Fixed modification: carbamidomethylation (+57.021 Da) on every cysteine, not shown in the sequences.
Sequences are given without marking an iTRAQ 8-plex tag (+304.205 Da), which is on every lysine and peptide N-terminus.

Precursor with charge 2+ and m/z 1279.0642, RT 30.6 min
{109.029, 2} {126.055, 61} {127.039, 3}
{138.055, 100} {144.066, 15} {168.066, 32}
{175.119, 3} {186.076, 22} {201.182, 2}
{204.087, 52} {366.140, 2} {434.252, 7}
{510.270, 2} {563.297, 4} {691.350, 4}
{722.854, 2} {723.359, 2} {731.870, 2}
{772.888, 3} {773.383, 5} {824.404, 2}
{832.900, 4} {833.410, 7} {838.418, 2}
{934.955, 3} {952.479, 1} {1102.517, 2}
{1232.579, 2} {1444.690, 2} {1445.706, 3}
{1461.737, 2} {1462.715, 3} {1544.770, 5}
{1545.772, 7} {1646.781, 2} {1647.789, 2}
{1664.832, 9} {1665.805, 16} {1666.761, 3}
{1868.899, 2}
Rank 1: EEQFN[Glycan:HexNAc3Hex3]STFR (high)
PTMs: an N-glycan of composition HexNAc3Hex3 on N5
Precursor error: -1.2 ppm
Intensity explained: 65%
Backbone bonds with an ion: 6 of 8
Order taken from the database: S6-F8
Marked peaks: 138.06 = HexNAc fragment oxonium; 144.07 = HexNAc fragment oxonium; 168.07 = HexNAc-2H2O oxonium; 175.12 = y_1; 186.08 = HexNAc-H2O oxonium; 204.09 = HexNAc oxonium; 366.14 = HexHexNAc oxonium; 434.25 = b_1; 510.27 = y_4; 563.30 = b_2; 691.35 = b_3; 832.90 = Y1²⁺; 838.42 = b_4; 952.48 = b_5; 1461.74 = Y0; 1664.83 = Y1

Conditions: Species of origin: Capra hircus. Conditions of this sample: strain: Anhui white goat; material: ovary; itraq mix: prepubertal and pubertal ovaries. Proteins were digested with trypsin. Spectra were acquired on Q Exactive HF.